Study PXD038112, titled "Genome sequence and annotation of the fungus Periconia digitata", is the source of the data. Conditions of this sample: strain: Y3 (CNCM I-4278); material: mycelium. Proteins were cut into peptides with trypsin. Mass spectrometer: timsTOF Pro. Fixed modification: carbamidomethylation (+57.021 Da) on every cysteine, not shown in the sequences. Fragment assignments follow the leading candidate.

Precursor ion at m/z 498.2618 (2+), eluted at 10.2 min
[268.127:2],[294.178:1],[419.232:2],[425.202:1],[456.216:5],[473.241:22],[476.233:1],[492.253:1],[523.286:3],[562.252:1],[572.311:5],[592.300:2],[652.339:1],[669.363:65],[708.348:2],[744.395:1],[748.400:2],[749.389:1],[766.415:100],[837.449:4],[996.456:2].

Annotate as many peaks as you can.
766.415 y7, 669.363 y6, 473.241 y4, 572.311 y5, 456.216 y4-17, 837.449 y8, 523.286 b6, 748.400 y7-18, 419.232 y8^2, 749.389 y7-17, 652.339 y6-17, 294.178 int. PPV

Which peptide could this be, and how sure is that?
1. SAAPPVPSNR (99%)

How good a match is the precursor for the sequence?
From the calculated m/z, 498.2671, an error of -10.6 ppm follows.